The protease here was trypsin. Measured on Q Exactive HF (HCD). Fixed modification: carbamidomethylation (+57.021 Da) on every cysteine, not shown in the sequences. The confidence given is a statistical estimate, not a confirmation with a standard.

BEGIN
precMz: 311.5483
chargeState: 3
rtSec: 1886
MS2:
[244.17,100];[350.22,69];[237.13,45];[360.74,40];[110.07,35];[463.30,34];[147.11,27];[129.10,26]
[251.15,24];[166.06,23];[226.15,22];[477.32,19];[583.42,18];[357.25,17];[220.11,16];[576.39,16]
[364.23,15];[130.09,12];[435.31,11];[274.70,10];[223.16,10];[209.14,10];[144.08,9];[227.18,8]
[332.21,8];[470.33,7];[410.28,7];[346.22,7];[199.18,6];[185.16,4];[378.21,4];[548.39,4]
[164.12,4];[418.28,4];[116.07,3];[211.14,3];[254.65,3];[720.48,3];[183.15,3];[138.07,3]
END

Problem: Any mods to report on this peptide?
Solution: No.

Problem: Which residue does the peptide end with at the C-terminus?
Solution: Lysine (K)

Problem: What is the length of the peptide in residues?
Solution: 8 residues long.

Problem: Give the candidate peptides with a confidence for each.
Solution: LVHLILPK
Estimated confidence: confident, 99%
Alternative assignments: none

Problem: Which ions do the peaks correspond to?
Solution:
110.07: imm. H
129.10: y1-H2O
130.09: y1-NH3
147.11: y1
183.15: LP-CO internal
185.16: a2
199.18: LI-CO internal
209.14: VH-CO internal
211.14: LP internal
223.16: HL-CO internal
226.15: y2-H2O
227.18: LI internal
237.13: VH internal
244.17: y2
251.15: HL internal
332.21: b3-H2O
350.22: b3
357.25: y3
360.74: y6(2+)
364.23: HLI internal
410.28: y7(2+)
435.31: a4
463.30: b4
470.33: y4
477.32: HLIL internal
548.39: a5
576.39: b5
583.42: y5
720.48: y6

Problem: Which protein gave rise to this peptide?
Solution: Uterine serpin (D5SHI5), residues 306 to 313 (shared; other genes: 3).